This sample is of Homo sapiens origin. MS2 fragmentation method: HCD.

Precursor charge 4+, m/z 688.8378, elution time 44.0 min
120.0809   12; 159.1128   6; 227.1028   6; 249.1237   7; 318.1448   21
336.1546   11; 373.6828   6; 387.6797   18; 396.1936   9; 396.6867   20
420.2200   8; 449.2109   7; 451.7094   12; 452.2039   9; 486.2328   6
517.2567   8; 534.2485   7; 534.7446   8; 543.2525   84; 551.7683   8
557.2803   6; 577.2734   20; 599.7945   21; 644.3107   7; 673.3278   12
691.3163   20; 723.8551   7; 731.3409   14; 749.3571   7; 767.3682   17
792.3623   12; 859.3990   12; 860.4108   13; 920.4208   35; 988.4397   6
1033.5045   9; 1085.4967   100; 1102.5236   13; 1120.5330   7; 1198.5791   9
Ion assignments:
1085.4967	y_10
543.2525	y_10^2
920.4208	b_7
318.1448	internal STF-H2O
599.7945	y_11^2
396.6867	b_6^2
577.2734	b_4
691.3163	b_5
387.6797	b_6-H2O^2
767.3682	y_14^2
731.3409	y_7
1102.5236	b_9-H2O
860.4108	y_16^2
792.3623	b_6
120.0809	immonium F
859.3990	y_8
451.7094	b_7-H2O^2
673.3278	y_12^2
336.1546	internal STF
452.2039	b_7-NH3^2
1198.5791	y_11
1033.5045	b_8
551.7683	b_9-H2O^2
517.2567	b_8^2
420.2200	y_4
449.2109	b_3
534.2485	y_10-H2O^2
644.3107	y_6
723.8551	y_13^2
249.1237	internal TF
1120.5330	b_9
988.4397	y_9
557.2803	y_5
227.1028	internal PE
Best candidate: REYQNTQLSVSTFLPEQSSHGTSR
Posterior probability: 0.99
Competing matches: none
Modified residues: none
Molecular formula: C116H182N36O42
Bond coverage: 18 of 23
Species: Homo sapiens
Measured neutral mass: 2751.322 Da
Order taken from the database: R1-Y3, G21-R24